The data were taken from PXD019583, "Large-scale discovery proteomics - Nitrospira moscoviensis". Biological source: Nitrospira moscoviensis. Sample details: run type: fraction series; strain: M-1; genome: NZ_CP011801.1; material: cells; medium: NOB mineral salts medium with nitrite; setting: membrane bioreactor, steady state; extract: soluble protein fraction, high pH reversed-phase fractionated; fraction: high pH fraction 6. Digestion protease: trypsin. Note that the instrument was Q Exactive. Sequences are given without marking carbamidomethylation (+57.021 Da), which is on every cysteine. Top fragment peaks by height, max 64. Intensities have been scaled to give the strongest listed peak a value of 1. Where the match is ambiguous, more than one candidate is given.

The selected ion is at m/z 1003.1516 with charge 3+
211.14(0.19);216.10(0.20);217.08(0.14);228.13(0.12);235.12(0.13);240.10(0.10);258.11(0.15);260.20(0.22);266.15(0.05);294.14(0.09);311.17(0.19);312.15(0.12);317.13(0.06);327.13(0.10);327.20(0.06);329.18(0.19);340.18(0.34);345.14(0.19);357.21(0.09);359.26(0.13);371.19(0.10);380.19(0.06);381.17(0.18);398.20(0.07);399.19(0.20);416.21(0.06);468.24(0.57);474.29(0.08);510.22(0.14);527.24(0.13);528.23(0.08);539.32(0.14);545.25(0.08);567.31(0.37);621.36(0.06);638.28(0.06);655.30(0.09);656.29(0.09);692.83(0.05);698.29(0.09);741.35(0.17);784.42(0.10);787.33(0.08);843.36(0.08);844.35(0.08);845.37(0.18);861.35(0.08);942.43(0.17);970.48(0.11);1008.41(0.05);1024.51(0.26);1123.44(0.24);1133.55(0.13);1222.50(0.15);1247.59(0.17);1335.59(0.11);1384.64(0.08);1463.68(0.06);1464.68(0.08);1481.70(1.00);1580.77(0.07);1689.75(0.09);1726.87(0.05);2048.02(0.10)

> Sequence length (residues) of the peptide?
26 amino acid residues.

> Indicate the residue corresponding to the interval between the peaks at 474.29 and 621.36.
The step is 147.07; phenylalanine (F) has residue mass 147.07 and matches it.

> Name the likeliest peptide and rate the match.
QSLSEQMGVPLEQVPHNYGEYFDVLK 0.99

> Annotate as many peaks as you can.
  211.14 int PL
  216.10 b(2)+
  217.08 int SE
  228.13 int QV
  235.12 int PH
  240.10 int EQ-H2O
  258.11 int EQ
  260.20 y(2)+
  311.17 b(3)-H2O+
  312.15 b(3)-NH3+
  317.13 int QMG
  327.13 int SEQ-H2O
  329.18 b(3)+
  340.18 int PLE
  345.14 int SEQ
  359.26 y(3)+
  398.20 b(4)-H2O+
  399.19 b(4)-NH3+
  416.21 b(4)+
  468.24 int PLEQ
  474.29 y(4)+
  527.24 b(5)-H2O+
  528.23 b(5)-NH3+
  545.25 b(5)+
  567.31 int PLEQV
  621.36 y(5)+
  655.30 b(6)-H2O+
  656.29 b(6)-NH3+
  692.83 y(11)++
  698.29 int PHNYGE
  741.35 y(12)++
  784.42 y(6)+
  787.33 b(7)-NH3+
  843.36 b(8)-H2O+
  844.35 b(8)-NH3+
  942.43 b(9)-H2O+
  970.48 y(8)+
  1024.51 y(17)++
  1133.55 y(9)+
  1247.59 y(10)+
  1384.64 y(11)+
  1463.68 y(12)-H2O+
  1464.68 y(12)-NH3+
  1481.70 y(12)+
  1580.77 y(13)+
  2048.02 y(17)+

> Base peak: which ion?
The ion observed at m/z 1481.70 is y(12)+. It represents the last 12 residues (PHNYGEYFDVLK), charge 1+.

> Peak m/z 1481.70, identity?
mz=1481.70; ion=y(12)+; description=the last 12 residues (PHNYGEYFDVLK), charge 1+

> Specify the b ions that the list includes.
b2, b3, b4 and b5.

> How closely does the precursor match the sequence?
The computed m/z is 1003.1551; the error is therefore -3.4 ppm.